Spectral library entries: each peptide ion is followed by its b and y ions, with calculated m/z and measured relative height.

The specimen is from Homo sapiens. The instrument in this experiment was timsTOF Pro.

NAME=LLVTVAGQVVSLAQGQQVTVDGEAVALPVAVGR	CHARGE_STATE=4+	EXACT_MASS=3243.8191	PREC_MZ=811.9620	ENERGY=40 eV
# mz	height	annotation
227.175	100	b2
326.244	68	b3
331.209	43	y3
356.229	54	y7^2
402.246	63	y4
501.314	46	y5
526.360	58	b5
597.397	30	b6
598.367	60	y6
654.419	31	b7
711.451	50	y7
782.477	52	b8
782.488	28	y8
881.545	32	b9
881.557	52	y9
952.594	44	y10
980.614	5	b10
1067.646	26	b11
1180.730	23	b12
1251.767	24	b13
1253.685	24	y13
1453.801	27	y15
//

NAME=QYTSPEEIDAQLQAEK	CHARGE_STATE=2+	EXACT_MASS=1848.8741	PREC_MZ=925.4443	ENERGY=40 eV
# mz	height	annotation
347.193	29	y3
393.177	38	b3
480.209	70	b4
588.335	31	y5
787.431	37	y7
902.458	100	y8
948.431	45	b8
1015.542	4	y9
1063.458	23	b9
1144.584	49	y10
1370.680	46	y12
1457.712	22	y13
//

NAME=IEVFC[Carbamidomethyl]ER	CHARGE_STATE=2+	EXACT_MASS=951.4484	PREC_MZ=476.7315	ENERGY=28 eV
# mz	height	annotation
243.134	68	b2
304.162	77	y2
464.192	18	y3
611.261	100	y4
710.329	98	y5
839.372	22	y6
//

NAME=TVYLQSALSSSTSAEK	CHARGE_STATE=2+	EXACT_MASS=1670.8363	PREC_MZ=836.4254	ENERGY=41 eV
# mz	height	annotation
364.187	37	b3
477.271	100	b4
605.329	64	b5
622.304	50	y6
692.361	45	b6
709.336	70	y7
763.398	60	b7
796.368	56	y8
909.452	46	y9
980.490	47	y10
1067.521	43	y11
1195.580	33	y12
1308.664	22	y13
//

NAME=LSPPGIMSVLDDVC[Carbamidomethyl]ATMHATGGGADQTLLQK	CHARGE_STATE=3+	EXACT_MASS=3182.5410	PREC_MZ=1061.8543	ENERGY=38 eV
# mz	height	annotation
452.250	62	b5
501.340	56	y4
565.334	30	b6
696.375	45	b7
698.863	71	y14^2
730.446	61	y6
850.425	60	y17^2
882.475	16	b9
1151.544	68	y22^2
1188.622	26	y12
1201.078	100	y23^2
1227.559	57	b25^2
1244.594	85	y24^2
1259.659	64	y13
1395.167	42	y27^2
1443.693	43	y28^2
//

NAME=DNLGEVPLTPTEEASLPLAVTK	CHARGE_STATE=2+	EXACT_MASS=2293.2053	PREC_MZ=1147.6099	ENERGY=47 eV
# mz	height	annotation
343.161	41	b3
347.229	65	y3
400.183	80	b4
529.225	78	b5
628.294	44	b6
628.403	50	y6
741.487	100	y7
838.430	61	b8
939.478	79	b9
1266.621	93	b12
1355.742	60	y13
1456.789	51	y14
1666.926	32	y16
//

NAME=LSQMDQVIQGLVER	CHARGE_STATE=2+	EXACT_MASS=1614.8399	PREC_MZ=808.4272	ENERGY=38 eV
# mz	height	annotation
329.182	48	b3
403.230	20	y3
573.336	48	y5
575.249	40	b5
701.394	79	y6
703.308	29	b6
802.376	55	b7
814.478	99	y7
913.547	100	y8
915.460	30	b8
1041.605	20	y9
1043.519	35	b9
1100.541	22	b10
1156.632	72	y10
1213.625	6	b11
1287.673	44	y11
//

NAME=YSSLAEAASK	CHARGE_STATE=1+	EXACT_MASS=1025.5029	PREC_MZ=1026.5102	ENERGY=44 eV
# mz	height	annotation
234.145	72	y2
376.219	100	y4
522.256	20	b5
576.299	82	y6
651.298	80	b6
689.383	59	y7
722.336	71	b7
776.415	58	y8
793.373	87	b8
//

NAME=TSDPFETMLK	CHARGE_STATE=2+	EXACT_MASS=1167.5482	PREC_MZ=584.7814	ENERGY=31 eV
# mz	height	annotation
260.197	58	y2
391.237	39	y3
492.285	39	y4
621.328	100	y5
677.278	44	b6
768.396	70	y6
865.449	56	y7
980.476	38	y8
1067.508	45	y9
//

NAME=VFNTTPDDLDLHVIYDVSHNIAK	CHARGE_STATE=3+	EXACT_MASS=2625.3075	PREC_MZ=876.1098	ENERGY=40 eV
# mz	height	annotation
218.150	14	y2
247.144	11	b2
331.234	11	y3
361.187	18	b3
445.277	10	y4
462.235	19	b4
563.282	18	b5
582.336	6	y5
669.368	22	y6
684.825	7	b12^2
698.373	6	y12^2
734.359	8	b13^2
754.915	5	y13^2
768.436	13	y7
790.901	7	b14^2
812.428	9	y14^2
868.970	11	y15^2
883.463	11	y8
890.389	4	b8
926.484	6	y16^2
979.481	4	b17^2
983.997	7	y17^2
1003.473	1	b9
1032.523	100	y18^2
1046.526	9	y9
1083.047	8	y19^2
1091.526	3	b19^2
1118.500	5	b10
1133.571	18	y20^2
1159.611	8	y10
1190.593	24	y21^2
1231.584	8	b11
1240.608	5	b22^2
1258.679	8	y11
1264.127	5	y22^2
1395.738	4	y12
1508.822	3	y13
1623.849	3	y14
//

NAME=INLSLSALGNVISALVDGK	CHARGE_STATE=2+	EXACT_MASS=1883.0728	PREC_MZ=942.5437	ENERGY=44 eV
# mz	height	annotation
228.134	99	b2
341.218	70	b3
428.250	48	b4
531.314	62	y5
541.334	68	b5
602.351	68	y6
689.383	56	y7
699.404	36	b7
802.467	60	y8
812.488	100	b8
869.509	18	b9
901.535	47	y9
1015.578	83	y10
1072.600	59	y11
1082.620	36	b11
1185.684	70	y12
1343.753	38	y14
//

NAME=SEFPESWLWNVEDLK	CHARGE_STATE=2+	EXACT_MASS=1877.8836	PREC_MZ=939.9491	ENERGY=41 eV
# mz	height	annotation
375.224	77	y3
461.203	39	b4
504.266	83	y4
677.278	100	b6
717.378	52	y6
863.357	39	b7
903.457	91	y7
1016.541	54	y8
1202.620	30	y9
1289.652	46	y10
//

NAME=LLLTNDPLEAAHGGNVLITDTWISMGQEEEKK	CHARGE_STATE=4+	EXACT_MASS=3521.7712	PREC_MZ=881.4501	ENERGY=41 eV
# mz	height	annotation
227.175	100	b2
670.377	31	b6
733.353	43	y12^2
790.394	66	y6
808.426	79	b16^2
847.416	34	y7
897.933	37	y15^2
921.510	53	b18^2
978.456	16	y8
1065.488	57	y9
1151.631	29	b11
1222.100	38	y22^2
//

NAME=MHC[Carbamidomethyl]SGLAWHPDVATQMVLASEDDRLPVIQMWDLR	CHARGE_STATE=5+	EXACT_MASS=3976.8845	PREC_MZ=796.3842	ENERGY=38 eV
# mz	height	annotation
269.107	58	b2
288.203	30	y2
403.230	49	y3
429.137	26	b3
516.169	42	b4
589.309	97	y4
646.769	50	b11^2
686.275	32	b6
696.303	26	b12^2
720.350	100	y5
731.821	47	b13^2
757.312	79	b7
771.417	49	y12^2
782.345	34	b14^2
828.930	46	y13^2
846.375	47	b15^2
848.408	52	y6
893.451	60	y14^2
911.895	15	b16^2
936.967	93	y15^2
943.391	23	b8
961.429	35	b17^2
961.492	27	y7
972.486	82	y16^2
1029.028	71	y17^2
1053.490	47	b19^2
1078.562	28	y18^2
1080.450	31	b9
1144.082	25	y19^2
1157.614	20	y9
//